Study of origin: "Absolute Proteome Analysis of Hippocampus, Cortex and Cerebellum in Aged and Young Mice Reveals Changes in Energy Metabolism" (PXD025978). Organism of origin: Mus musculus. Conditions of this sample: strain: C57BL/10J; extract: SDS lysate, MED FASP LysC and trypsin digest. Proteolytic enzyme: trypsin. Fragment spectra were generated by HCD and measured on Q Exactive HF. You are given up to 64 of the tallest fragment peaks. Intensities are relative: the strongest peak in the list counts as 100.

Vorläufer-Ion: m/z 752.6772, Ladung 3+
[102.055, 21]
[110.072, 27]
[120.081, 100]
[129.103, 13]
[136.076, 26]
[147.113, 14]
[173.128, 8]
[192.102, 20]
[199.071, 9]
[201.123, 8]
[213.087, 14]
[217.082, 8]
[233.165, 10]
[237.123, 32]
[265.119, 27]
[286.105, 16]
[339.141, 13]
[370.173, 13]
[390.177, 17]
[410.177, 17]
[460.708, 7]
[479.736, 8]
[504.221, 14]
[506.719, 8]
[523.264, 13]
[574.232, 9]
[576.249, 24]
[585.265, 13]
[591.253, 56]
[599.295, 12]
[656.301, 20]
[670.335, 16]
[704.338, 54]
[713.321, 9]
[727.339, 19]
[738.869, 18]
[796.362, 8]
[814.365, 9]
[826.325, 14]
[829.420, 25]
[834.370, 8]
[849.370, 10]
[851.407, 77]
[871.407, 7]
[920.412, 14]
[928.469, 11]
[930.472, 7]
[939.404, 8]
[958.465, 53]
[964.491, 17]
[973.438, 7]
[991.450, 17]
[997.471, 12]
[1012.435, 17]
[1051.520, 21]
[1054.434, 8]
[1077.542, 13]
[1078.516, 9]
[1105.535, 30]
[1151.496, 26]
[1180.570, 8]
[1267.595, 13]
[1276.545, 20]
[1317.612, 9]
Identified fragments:
y(7)	826.325
y(8)	939.404
y(9)	1054.434
y(10)	1151.496
y(10)^2	576.249
b(7)	829.420
b(8)	958.465
b(8)^2	479.736
b(9)	1105.535
b(11)	1317.612
b(15)^2	871.407
a(8)	930.472
a(9)	1077.542
SHN internal	339.141
E immonium	102.055
H immonium	110.072
F immonium	120.081
Candidates, best first:
- LRFPAEDEFPDLSSHNNHM, good, 90%
Chemical formula: C98H142N28O32S | Precursor error: +1.4 ppm | Intensity explained: 33% | Cleavages seen: 7 of 18 | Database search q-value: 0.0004 | Protein: Creatine kinase B-type (Ckb, Q04447) | Residues: 12-30 | Taxon: Mus musculus | Order not fixed by the main ion series: L1-D7, S13-H15, N16-M19